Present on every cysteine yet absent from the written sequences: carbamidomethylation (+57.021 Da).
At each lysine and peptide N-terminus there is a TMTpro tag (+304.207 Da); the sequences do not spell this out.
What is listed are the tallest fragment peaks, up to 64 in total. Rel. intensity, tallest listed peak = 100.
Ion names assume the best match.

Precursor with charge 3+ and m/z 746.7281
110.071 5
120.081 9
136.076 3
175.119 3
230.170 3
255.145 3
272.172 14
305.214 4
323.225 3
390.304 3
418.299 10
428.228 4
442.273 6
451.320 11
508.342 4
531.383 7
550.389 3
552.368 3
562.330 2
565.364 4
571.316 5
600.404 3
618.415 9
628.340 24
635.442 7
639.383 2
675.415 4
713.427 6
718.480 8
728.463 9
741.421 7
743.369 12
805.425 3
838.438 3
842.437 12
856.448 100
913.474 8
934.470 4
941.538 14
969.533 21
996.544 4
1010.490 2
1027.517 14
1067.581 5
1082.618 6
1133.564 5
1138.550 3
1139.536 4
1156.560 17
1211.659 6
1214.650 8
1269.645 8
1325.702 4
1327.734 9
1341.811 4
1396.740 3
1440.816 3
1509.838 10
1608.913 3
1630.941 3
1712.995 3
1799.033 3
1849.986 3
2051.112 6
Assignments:
| m/z | ion |
|---|---|
| 175.12 | y(1)+ |
| 272.17 | y(2)+ |
| 743.37 | y(6)+ |
| 842.44 | y(7)+ |
| 913.47 | y(8)+ |
| 1027.52 | y(9)+ |
| 1156.56 | y(10)+ |
| 1269.65 | y(11)+ |
| 442.27 | b(1)+ |
| 571.32 | b(2)+ |
| 628.34 | b(3)+ |
| 741.42 | b(4)+ |
| 856.45 | b(5)+ |
| 969.53 | b(6)+ |
| 1082.62 | b(7)+ |
| 1211.66 | b(8)+ |
| 1325.70 | b(9)+ |
| 1396.74 | b(10)+ |
| 255.15 | y(2)-NH3+ |
| 1010.49 | y(9)-NH3+ |
| 1138.55 | y(10)-H2O+ |
| 1139.54 | y(10)-NH3+ |
| 838.44 | b(5)-H2O+ |
| 713.43 | a(4)+ |
| 941.54 | a(6)+ |
| 110.07 | imm(H) |
| 305.21 | whole tag |
Proposed peptide: HEGLDIIENAVDNLEPR (99%)
PTMs: only the fixed ones
Molecular formula: C90[13C]7H157N25[15N]2O33
Theoretical neutral mass: 2237.1613 Da
Protein's organism: Rattus norvegicus
Neutral mass: 2237.162 Da
Order not fixed by the main ion series: D12-E15

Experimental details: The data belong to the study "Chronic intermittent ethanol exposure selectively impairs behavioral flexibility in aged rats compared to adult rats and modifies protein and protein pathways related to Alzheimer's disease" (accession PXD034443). Sample source (organism): Rattus norvegicus. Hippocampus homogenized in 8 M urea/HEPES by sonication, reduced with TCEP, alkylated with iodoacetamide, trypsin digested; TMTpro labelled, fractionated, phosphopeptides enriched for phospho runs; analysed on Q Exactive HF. Sample details: material: hippocampus; time: aged (70 weeks old at start); tmt mix: ethanol gavage and water gavage rats; fraction: 13. Digested with trypsin. Data acquired on Q Exactive HF.